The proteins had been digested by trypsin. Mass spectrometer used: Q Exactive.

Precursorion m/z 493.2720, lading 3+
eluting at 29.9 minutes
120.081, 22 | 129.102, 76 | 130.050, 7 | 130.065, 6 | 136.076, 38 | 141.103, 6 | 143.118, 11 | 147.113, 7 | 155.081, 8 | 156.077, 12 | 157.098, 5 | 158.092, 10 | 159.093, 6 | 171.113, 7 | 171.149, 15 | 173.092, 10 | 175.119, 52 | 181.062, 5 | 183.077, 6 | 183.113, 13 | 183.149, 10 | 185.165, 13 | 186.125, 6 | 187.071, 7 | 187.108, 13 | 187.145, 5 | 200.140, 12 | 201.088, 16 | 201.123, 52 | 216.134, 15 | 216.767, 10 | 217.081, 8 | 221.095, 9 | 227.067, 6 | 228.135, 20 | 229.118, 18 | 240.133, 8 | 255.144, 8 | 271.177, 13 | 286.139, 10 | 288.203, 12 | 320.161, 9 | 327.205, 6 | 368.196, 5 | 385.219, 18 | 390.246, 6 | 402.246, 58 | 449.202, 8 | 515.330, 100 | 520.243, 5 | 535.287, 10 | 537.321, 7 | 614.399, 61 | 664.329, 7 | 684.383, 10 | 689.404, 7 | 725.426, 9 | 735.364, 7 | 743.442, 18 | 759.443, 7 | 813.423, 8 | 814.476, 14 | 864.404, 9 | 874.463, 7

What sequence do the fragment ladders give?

A neutral mass of 1476.794 Da follows from the precursor at m/z 493.2720 with charge 3+.

y series | from C-terminus | start H2O + H+ (19.018):
y1 175.119: +156.101 = R
y2 288.203: +113.084 = L/I
y3 402.246: +114.043 = N
y4 515.330: +113.084 = L/I
y5 614.399: +99.069 = V
y6 743.442: +129.043 = E
y7 814.476: +71.034 = A
Last y ion to MH+: 663.33 = a stretch of undetermined residues

b series read N-terminus first; origin at a proton (1.007):
b2 216.134: +215.127 = a mass that would fit K + S
b 535.287: +319.153 = a mass that would fit R + Y
b 664.329: +129.042 = E
b 735.364: +71.035 = A
b 864.404: +129.040 = E

Result: (215.127 Da)(319.153 Da)EAEVLNLR, incomplete where a mass is shown. L stands for leucine or isoleucine, which have the same mass.

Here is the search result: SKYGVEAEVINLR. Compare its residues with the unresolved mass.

215.127: SK, 215.127 by calculation
319.153: YGV, 319.153 by calculation
Its calculated mass is 1476.794 Da, and the precursor gives 1476.794.

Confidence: 99%
Assigned peaks:
* 515.330 = y4
* 129.102 = GV-CO internal
* 614.399 = y5
* 402.246 = y3
* 201.123 = VE-CO internal
* 175.119 = y1
* 136.076 = immonium Y
* 228.135 = IN internal
* 385.219 = y3-NH3
* 229.118 = VE internal
* 743.442 = y6
* 201.088 = EA internal
* 216.134 = b2
* 814.476 = y7
* 271.177 = y2-NH3
* 200.140 = IN-CO internal
* 288.203 = y2
* 535.287 = b5
* 158.092 = y1-NH3
* 286.139 = GVE internal
* 173.092 = EA-CO internal
* 320.161 = YGV internal
* 725.426 = y6-H2O
* 864.404 = b8
* 449.202 = YGVE internal
* 664.329 = b6
* 735.364 = b7
* 183.077 = EA-H2O internal
* 327.205 = VIN internal
* 157.098 = GV internal